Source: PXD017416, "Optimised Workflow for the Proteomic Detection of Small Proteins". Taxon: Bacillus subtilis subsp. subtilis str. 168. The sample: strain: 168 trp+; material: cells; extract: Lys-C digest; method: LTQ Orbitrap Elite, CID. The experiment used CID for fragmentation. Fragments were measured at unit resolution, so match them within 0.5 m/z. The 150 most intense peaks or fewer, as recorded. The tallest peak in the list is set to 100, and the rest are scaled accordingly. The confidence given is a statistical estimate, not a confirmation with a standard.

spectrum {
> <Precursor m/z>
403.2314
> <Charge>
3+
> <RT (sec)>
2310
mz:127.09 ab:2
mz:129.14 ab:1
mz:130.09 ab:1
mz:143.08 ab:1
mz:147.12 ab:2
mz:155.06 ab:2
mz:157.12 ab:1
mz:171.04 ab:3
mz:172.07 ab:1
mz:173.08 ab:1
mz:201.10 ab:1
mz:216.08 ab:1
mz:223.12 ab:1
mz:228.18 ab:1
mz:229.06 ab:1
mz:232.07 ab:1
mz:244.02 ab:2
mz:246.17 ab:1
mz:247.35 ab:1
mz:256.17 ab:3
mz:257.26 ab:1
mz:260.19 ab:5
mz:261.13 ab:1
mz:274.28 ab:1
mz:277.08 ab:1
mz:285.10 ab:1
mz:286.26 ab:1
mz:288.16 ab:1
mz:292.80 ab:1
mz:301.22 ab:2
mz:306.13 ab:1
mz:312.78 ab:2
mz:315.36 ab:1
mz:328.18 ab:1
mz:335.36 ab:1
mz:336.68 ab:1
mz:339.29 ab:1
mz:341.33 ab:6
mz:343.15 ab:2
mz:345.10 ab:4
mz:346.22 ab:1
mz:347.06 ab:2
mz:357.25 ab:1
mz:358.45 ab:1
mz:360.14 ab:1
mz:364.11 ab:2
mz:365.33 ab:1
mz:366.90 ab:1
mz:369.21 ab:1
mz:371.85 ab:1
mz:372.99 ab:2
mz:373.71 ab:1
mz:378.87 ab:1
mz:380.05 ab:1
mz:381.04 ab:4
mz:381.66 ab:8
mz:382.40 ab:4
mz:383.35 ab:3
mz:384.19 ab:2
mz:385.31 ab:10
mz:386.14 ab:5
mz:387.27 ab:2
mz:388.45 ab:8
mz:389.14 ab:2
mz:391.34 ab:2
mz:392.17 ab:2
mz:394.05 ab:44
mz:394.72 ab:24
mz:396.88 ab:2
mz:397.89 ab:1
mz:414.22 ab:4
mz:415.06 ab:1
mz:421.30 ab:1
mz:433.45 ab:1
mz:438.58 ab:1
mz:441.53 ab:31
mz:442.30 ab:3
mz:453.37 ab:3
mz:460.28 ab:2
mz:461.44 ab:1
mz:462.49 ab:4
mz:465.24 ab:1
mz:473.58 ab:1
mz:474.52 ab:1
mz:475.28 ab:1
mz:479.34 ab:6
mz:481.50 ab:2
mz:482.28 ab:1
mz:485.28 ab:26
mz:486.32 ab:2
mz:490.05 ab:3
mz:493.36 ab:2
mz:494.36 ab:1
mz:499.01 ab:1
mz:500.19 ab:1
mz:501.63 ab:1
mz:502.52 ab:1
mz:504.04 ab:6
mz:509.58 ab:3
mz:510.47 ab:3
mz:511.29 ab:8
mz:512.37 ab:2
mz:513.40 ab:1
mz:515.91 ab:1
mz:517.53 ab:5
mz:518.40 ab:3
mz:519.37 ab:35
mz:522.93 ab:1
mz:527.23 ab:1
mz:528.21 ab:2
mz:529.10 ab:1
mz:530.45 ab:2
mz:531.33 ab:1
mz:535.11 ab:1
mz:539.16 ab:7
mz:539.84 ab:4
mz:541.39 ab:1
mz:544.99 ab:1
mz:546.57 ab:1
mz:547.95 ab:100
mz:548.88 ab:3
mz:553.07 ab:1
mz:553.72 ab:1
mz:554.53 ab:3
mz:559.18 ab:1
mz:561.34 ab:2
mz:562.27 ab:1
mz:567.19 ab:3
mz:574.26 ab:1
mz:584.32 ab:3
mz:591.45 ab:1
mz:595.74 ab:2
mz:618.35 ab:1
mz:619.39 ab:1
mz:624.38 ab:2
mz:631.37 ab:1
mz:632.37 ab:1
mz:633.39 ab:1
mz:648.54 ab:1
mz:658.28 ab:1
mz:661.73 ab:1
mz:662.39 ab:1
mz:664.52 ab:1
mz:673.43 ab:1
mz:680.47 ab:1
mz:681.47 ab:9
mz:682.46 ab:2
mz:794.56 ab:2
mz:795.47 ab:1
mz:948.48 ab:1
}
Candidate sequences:
- LGNELGIQHVK (prob. 99%)
Mods: none
Molecular formula: C53H90N16O16
Calculated monoisotopic mass: 1206.6721 Da
Error: +0.2 ppm
Intensity explained: 34%
Bonds covered: 7 of 10
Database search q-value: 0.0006
Protein: UDP-N-acetylmuramoylalanine--D-glutamate ligase (murD, Q03522)
Residues: 389-399
Precursor neutral mass: 1206.672 Da
Fragment matches:
m/z 547.95: y10^2
m/z 519.37: y9^2
m/z 681.47: y6
m/z 511.29: y4
m/z 341.33: y6^2
m/z 414.22: b4
m/z 462.49: y8^2
m/z 584.32: b6
m/z 171.04: b2
m/z 312.78: y5^2
m/z 794.56: y7
m/z 624.38: y5
m/z 682.46: y6 13C
m/z 512.37: y4 13C
m/z 415.06: b4 13C
m/z 795.47: y7 13C